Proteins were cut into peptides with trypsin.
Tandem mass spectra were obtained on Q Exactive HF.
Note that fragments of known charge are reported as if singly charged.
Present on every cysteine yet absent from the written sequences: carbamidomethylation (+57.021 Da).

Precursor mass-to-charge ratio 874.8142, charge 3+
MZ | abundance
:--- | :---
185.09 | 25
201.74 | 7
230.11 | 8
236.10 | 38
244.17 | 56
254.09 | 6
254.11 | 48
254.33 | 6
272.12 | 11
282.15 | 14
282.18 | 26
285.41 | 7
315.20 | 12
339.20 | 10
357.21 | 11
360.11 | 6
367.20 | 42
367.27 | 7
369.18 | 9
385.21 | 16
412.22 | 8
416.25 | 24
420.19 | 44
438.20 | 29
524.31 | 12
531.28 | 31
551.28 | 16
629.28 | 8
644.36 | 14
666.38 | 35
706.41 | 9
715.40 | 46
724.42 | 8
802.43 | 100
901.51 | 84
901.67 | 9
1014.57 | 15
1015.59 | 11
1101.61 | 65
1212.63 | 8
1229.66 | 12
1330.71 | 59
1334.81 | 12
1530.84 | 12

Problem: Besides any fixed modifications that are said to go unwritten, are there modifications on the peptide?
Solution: Affirmative: acetylation on the N-terminus.

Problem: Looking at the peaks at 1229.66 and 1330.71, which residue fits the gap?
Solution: Spacing 101.05 -> threonine (T), residue mass 101.05.

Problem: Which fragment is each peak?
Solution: 185.09: b2 | 230.11: int(TQ) | 244.17: y2 | 254.11: int(PSS-H2O) | 272.12: int(PSS) | 282.15: b3 | 282.18: int(LPA) | 315.20: y3 | 369.18: b4 | 385.21: int(PSSL) | 416.25: y4 | 438.20: b5-H2O | 524.31: int(PALLE) | 531.28: y5 | 551.28: b6-H2O | 644.36: y6 | 715.40: y7 | 802.43: y8 | 901.51: y9 | 1014.57: y10 | 1101.61: y11 | 1212.63: y12-NH3 | 1229.66: y12 | 1330.71: y13 | 1530.84: y15

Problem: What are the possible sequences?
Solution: [Acetyl]-AAPSSLPALLESLTQSLVSALDTAPK
Estimated probability: 0.99

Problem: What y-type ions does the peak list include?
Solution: y2, y3, y4, y5, y6, y7, y8, y9, y10, y11, y12, y13 and y15.

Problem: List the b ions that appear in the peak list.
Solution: b2, b3 and b4.